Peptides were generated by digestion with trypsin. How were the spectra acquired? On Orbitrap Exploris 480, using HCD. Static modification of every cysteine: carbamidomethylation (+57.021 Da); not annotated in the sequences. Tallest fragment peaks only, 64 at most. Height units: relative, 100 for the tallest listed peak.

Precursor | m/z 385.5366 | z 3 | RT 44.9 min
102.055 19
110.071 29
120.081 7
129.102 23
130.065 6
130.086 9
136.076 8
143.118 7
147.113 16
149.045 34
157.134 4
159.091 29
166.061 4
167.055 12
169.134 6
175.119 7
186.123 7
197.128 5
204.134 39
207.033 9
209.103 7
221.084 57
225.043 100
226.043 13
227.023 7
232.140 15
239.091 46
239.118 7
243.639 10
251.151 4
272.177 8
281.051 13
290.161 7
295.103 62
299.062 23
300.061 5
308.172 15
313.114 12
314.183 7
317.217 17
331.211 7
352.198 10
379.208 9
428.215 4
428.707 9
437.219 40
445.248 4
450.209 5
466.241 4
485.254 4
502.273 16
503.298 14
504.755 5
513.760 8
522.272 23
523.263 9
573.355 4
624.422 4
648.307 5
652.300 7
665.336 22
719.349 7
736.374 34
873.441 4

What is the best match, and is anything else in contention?
#1 THINGEWIGK (prob. 0.99)

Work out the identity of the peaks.
y2	204.134
W immonium	159.091
H immonium	110.071
y1-H2O	129.102
E immonium	102.055
y3	317.217
y1	147.113
y4	503.298
y4-NH3++	243.639
b3	352.198
b5	523.263
y1-NH3	130.086
b6	652.300
y2-H2O	186.123
b4	466.241
Likely interfering peptide: LGIHAYGNVGR [z=3] - y1 175.119, y2 232.140, y3 331.211, y4 445.248, y5 502.273, y6 665.336, y7 736.374